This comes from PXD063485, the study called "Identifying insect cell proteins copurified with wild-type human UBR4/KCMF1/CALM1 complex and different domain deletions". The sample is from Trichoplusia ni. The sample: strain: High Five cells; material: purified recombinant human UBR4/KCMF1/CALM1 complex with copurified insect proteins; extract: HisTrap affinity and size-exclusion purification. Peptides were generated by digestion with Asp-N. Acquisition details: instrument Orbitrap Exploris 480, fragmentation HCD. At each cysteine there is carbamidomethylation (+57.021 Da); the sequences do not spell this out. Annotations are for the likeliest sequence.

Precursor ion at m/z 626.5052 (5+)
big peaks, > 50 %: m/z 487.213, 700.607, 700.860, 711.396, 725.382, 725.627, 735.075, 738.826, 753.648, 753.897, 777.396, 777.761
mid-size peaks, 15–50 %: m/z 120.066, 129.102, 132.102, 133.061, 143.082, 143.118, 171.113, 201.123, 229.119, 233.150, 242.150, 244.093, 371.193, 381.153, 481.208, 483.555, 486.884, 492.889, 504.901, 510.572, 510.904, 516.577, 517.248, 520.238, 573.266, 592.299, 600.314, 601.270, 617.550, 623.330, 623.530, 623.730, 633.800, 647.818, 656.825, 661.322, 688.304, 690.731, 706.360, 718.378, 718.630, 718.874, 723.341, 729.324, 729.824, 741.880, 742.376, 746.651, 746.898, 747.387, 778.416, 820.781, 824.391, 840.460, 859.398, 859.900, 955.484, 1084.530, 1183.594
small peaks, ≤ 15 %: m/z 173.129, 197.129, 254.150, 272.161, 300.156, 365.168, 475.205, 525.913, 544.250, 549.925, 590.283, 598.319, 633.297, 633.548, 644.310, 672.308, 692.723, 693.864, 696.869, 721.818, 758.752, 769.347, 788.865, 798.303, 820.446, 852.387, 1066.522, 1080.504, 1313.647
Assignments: 132.102 [y1 +L], 233.150 [y2 +T], 598.319 [y5 +HVE], 840.460 [y7 +NK], 955.484 [y8 +N[Deamidated]], 1084.530 [y9 +E], 1183.594 [y10 +V], 592.299 [y10^2], 656.825 [y11^2 +E], 706.360 [y12^2 +V], 741.880 [y13^2 +A], 777.396 [y14^2 +A], 244.093 [b2 +DQ], 381.153 [b3 +H], 798.303 [b7], 688.304 [b12^2], 738.826 [b13^2 +T], 492.889 [b13^3], 525.913 [b14^3 +V], 859.398 [b16^2 +AA], 573.266 [b16^3], 1066.522 [y9-H2O], 647.818 [y11-H2O^2], 729.824 [b13-H2O^2], 242.150 [internal VAA], 254.150 [internal TVA-H2O], 272.161 [internal TVA], 300.156 [internal AVE], 371.193 [internal AAVE], 487.213 [internal EN[Deamidated]NK], 742.376 [y13^2 isotope], 859.900 [b16^2 isotope]
Assignment: DQHTNSDHKPTNTVAAVEVEN[Deamidated]NKHVETL, 95%
Modifications: deamidation on N21; Chemical formula: C130H206N40O50; Calculated mass: 3127.4806 Da; Error: +2.9 ppm; Explained intensity: 29%; Cleavages seen: 16 of 27; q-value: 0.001; Precursor neutral mass: 3127.490 Da